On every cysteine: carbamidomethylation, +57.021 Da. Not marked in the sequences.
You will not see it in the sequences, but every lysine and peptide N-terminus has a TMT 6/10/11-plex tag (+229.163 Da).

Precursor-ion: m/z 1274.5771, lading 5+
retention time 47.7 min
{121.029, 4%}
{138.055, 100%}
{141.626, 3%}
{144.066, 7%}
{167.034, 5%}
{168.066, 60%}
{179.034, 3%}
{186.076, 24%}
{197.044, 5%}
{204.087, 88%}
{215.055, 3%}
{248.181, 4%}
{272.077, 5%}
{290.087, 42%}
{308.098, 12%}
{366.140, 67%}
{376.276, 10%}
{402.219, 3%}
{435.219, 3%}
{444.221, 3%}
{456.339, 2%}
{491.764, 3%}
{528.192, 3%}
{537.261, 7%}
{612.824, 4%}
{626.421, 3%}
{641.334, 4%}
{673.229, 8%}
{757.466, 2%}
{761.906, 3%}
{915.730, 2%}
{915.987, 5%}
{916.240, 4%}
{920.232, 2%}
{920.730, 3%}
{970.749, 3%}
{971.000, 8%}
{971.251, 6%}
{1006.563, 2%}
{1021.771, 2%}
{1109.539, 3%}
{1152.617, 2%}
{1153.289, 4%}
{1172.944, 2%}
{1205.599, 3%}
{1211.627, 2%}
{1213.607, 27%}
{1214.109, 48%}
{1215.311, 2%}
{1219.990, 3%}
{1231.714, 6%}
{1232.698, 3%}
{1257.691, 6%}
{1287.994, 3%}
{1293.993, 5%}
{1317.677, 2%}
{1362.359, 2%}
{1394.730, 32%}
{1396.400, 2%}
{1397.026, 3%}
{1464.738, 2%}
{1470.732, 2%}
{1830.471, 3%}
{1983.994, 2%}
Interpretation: not identified

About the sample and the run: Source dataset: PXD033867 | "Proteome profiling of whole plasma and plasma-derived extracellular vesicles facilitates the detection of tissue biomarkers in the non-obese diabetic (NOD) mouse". The sample was obtained from Mus musculus. Plasma from pre-diabetic NOD mice (a type 1 diabetes model) was profiled as whole depleted plasma and as plasma-derived extracellular vesicle fractions. The aim was to test whether parallel analysis increases proteome depth and helps find tissue-enriched proteins. Conditions of this sample: strain: NOD; fraction: HiRIEF fraction 01. Cleavage enzyme: trypsin. The measurements used Q Exactive HF as the mass spectrometer and HCD for fragmentation.